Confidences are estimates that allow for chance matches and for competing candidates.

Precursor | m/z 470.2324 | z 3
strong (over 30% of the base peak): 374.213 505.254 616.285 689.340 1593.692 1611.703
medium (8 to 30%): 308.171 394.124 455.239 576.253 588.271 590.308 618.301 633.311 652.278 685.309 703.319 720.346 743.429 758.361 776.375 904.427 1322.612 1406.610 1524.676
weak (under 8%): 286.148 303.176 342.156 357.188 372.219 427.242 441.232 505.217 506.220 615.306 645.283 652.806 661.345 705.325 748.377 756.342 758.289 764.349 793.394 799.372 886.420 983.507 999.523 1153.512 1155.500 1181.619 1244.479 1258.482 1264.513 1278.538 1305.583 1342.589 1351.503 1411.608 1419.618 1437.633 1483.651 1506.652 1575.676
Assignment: IGHFYASQMAQR
Conf.: 99%
Molecular formula: C62H93N19O17S; Precursor mass error: +2.6 ppm; Share of listed intensity explained: 56%; Bonds covered: 8 of 11; From protein: Insulin-like growth factor 2 mRNA-binding protein 1 (Igf2bp1, O88477); Location: 540-551; Precursor neutral mass: 1407.675 Da; Specificity: one end was not made by the enzyme
Matched peaks: {"505.254": "y4", "616.285": "y5-NH3", "374.213": "y3", "689.340": "b6", "618.301": "b5", "633.311": "y5", "758.361": "b7-H2O", "776.375": "b7", "720.346": "y6", "703.319": "y6-NH3", "455.239": "b4", "308.171": "b3", "590.308": "a5", "904.427": "b8", "886.420": "b8-H2O", "303.176": "y2", "342.156": "GHF internal", "661.345": "a6", "357.188": "y3-NH3", "505.217": "GHFY internal", "427.242": "a4", "748.377": "a7", "286.148": "y2-NH3"}

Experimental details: The sample derives from Mus musculus. Recorded for this sample: treatment: proximity-dependent biotinylation of Lima1 interactors; extract: anti-biotin antibody enrichment of biotinylated peptides. Protein digestion was performed with trypsin. Mass spectrometer: timsTOF Pro. Processing: isotope clusters collapsed and converted to charge 1; other peaks left as measured.